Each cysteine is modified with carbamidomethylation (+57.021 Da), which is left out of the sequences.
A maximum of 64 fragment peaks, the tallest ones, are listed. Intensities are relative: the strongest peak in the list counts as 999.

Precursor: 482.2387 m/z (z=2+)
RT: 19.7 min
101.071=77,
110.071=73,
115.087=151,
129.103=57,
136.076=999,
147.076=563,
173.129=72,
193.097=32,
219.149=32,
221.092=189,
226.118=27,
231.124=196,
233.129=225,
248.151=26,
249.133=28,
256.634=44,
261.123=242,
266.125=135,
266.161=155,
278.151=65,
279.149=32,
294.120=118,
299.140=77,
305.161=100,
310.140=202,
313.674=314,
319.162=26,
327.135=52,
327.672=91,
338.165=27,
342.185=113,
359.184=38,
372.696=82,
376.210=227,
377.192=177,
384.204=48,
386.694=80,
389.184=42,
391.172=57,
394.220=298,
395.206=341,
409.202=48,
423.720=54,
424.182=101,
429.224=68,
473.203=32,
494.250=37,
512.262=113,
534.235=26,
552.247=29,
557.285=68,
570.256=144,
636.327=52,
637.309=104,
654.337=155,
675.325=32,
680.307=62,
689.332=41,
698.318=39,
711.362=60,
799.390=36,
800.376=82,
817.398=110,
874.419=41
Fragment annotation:
mz,ion
147.076,y2 +GA
310.140,y3 +Y
473.203,y4 +Y
570.256,y5 +P
698.318,y6 +Q
266.161,b2 +KH
394.220,b3 +Q
654.337,b5 +PY
327.672,b5^2
817.398,b6 +Y
409.202,b6^2
874.419,b7 +G
248.151,b2-18
249.133,b2-17
376.210,b3-18
377.192,b3-17
636.327,b5-18
637.309,b5-17
319.162,b5-17^2
799.390,b6-18
800.376,b6-17
193.097,int YG-28
221.092,int YG
226.118,int QP
233.129,int PY-28
261.123,int PY
266.125,int HQ
299.140,int YY-28
327.135,int YY
389.184,int QPY
552.247,int QPYY
101.071,Imm-Q
110.071,Imm-H
136.076,Imm-Y
Candidate peptides: {"KHQPYYGA": 0.99}
Mods: none
Precursor error: +1.9 ppm
Share of listed intensity explained: 65%
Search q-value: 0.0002
From protein: Uncharacterized protein (RvY_08641-1, A0A1D1VB77)
Protein positions: 463-470
Measured neutral mass: 962.463 Da
Residues whose order the peaks leave open: K1-H2

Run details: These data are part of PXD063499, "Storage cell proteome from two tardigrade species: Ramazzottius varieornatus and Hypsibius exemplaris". The study's record names Ramazzottius varieornatus and Hypsibius exemplaris. The sample: material: storage cells; treatment: starved 48 h. The sample was digested using trypsin. Recorded with HCD fragmentation (instrument: Orbitrap Exploris 480).